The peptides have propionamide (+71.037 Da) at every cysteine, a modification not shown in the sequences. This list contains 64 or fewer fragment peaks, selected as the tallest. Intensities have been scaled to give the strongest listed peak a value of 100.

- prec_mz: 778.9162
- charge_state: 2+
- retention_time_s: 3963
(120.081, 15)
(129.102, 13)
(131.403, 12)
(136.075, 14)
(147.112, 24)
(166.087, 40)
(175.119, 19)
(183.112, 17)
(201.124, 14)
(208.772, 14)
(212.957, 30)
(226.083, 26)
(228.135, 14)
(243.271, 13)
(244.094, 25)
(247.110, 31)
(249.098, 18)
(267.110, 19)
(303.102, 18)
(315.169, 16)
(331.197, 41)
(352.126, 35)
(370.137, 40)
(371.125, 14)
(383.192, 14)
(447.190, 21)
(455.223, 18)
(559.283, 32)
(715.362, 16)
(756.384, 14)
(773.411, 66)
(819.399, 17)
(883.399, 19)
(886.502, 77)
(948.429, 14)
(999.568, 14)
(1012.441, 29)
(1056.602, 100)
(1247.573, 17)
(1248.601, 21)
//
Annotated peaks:
147.11,y1
331.20,y3
559.28,y5
773.41,y7
886.50,y8
999.57,y9
1056.60,y10
244.09,b2
129.10,y1-18
756.38,y7-17
226.08,b2-18
370.14,b4-18
228.14,int(LN)
First choice: ENSGIGILTLNNPSK, probability 99%
PTMs: none
Calculated mass: 1555.8206 Da
Error: -1.8 ppm
Intensity explained: 48%
Cleavages seen: 8 of 14
From protein: Ethylmalonyl-CoA decarboxylase (ECHDC1, Q2HJD5)
Location: 59-73
Protein's organism: Bos taurus
Residues whose order the peaks leave open: E1-N2, S3-I5, T9-L10, P13-S14

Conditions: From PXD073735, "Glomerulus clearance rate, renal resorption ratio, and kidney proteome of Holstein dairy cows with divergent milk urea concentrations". Taxon: Bos taurus. Experimental condition: strain: German Holstein; material: kidney cortex and medulla; medium: total mixed ration, 15% crude protein. Proteins were subjected to digestion with trypsin. MS instrument: Q Exactive HF.